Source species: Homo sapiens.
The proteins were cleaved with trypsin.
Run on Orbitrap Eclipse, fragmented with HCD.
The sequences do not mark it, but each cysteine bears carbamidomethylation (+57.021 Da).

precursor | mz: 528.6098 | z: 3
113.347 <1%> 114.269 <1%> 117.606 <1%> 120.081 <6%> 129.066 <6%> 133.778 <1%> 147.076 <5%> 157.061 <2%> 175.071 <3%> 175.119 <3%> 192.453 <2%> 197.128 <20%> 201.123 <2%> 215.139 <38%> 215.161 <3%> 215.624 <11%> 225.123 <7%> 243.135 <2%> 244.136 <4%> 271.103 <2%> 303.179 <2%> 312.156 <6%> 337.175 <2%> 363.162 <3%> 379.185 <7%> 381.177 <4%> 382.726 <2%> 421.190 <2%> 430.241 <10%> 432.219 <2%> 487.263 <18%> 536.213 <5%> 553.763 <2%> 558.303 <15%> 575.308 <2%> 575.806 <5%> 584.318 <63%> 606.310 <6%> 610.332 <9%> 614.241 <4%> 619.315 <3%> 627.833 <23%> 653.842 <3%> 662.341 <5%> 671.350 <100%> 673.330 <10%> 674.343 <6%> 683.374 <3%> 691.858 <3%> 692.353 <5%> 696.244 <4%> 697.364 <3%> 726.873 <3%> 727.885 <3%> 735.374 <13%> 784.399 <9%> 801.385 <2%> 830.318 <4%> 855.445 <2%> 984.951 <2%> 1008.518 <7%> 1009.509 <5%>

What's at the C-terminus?
Arginine [R].

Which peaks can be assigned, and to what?
ion	m/z
y1	175.119
y4	430.241
y4^2	215.624
y5	487.263
y5^2	244.136
y6	558.303
y7	673.330
y8	801.385
y11^2	584.318
y12^2	627.833
y13^2	671.350
y14^2	727.885
b2	243.135
y11-H2O^2	575.308
y11-NH3^2	575.806
y12-NH3^2	619.315
y13-H2O^2	662.341
b2-H2O	225.123
b3-H2O	312.156
b9-H2O	1008.518
b9-NH3	1009.509
a2	215.139
internal AG	129.066
internal SS-CO	147.076
internal SS-H2O	157.061
internal SS	175.071
internal IS	201.123
internal PRIQD	610.332

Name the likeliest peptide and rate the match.
EISSPRIQDAGPASR - 99%

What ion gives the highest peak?
At m/z 671.350 the ion is y13^2, which denotes the last 13 residues (SSPRIQDAGPASR), charge 2+.

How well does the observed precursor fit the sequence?
The calculated m/z equals 528.6094; accordingly, the error equals +0.8 ppm.

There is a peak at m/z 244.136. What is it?
The ion y5^2 accounts for m/z 244.136: the last 5 residues (GPASR), charge 2+.